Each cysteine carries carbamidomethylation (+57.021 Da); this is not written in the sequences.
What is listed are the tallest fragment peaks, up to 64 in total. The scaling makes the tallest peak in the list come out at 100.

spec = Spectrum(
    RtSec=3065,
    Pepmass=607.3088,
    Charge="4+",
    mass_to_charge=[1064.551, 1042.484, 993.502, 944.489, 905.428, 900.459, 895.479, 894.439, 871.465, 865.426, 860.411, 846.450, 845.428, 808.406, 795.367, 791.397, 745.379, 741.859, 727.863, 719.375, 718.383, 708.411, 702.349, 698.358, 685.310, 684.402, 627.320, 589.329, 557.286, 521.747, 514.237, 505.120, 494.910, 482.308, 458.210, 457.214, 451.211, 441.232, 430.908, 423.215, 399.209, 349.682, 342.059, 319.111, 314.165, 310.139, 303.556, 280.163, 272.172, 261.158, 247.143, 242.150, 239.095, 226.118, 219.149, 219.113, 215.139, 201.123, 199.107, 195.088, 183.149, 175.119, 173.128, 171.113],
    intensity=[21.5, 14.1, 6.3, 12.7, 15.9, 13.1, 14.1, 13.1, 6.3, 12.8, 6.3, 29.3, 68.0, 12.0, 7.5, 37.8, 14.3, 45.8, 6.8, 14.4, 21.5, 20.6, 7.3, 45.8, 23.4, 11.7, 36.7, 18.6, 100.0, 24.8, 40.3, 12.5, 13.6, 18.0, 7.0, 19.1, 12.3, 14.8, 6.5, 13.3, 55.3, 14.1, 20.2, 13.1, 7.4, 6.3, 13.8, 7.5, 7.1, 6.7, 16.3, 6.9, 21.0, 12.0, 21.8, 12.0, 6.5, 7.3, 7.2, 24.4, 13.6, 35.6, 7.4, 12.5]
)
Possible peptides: {"HGKPECPVHPTELVFALDHSR": "99%"}
PTMs: only the fixed ones; Monoisotopic mass: 2425.1961 Da; Intensity explained: 54%; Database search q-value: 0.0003; From protein: Collagen alpha-6(VI) chain (COL6A6, A6NMZ7); Organism: Homo sapiens; Stretches of unproven order: H1-G2, K3-V8, P10-E12, H19-S20
Annotation: 175.12 (y1); 399.21 (y3); 514.24 (y4); 627.32 (y5); 314.17 (y5^2+); 698.36 (y6); 349.68 (y6^2+); 845.43 (y7); 423.22 (y7^2+); 944.49 (y8); 195.09 (b2); 905.43 (b8); 1042.48 (b9); 521.75 (b9^2+); 685.31 (b12^2+); 457.21 (b12^3+); 741.86 (b13^2+); 494.91 (b13^3+); 791.40 (b14^2+); 900.46 (b16^2+); 171.11 (int. PT-CO); 199.11 (int. PT); 219.11 (int. FA); 219.15 (int. VF-CO); 247.14 (int. VF); 441.23 (int. PTEL)

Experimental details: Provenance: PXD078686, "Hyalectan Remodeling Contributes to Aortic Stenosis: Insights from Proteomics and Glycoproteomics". Sample source (organism): Homo sapiens. Protease for the digest: trypsin. Recorded with HCD fragmentation (instrument: Q Exactive HF).